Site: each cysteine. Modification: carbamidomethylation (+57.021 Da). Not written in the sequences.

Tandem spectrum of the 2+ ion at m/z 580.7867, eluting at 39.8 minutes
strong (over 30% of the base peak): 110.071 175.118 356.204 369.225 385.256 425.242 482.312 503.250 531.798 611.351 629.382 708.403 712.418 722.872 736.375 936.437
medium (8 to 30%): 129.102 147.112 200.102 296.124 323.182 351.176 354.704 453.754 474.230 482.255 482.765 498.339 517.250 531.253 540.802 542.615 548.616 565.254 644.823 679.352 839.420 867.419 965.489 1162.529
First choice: VGGHT[Phospho]MLPIR
Confidence: near certain, 99%
Alternative assignments: none
PTMs: phosphorylation on T5
Elemental formula: C47H82N15O15PS
Monoisotopic mass: 1159.5573 Da
Share of listed intensity explained: 43%
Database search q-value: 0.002
Labelled peaks:
y1 175.118
y3 385.256
y4 498.339
y5 629.382
y7++ 474.230
y9++ 531.253
b4 351.176
y6-H3PO4 712.418
y7-H3PO4++ 425.242
y8-H3PO4++ 453.754
y9-H3PO4++ 482.255
b6-H3PO4 565.254
a2 129.102
a4 323.182
parent-H3PO4++ 531.798
imm H 110.071

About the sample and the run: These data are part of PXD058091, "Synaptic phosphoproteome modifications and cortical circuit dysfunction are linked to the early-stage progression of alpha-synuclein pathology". Sample species: Mus musculus. Sample details: strain: C57; material: sensorimotor cortex homogenate; treatment: alpha-synuclein preformed fibrils; time: 3 months post-injection; extract: phosphopeptide enrichment (PolyMAC). The digestion used trypsin. Tandem mass spectra were obtained on Orbitrap Fusion Lumos by means of HCD fragmentation.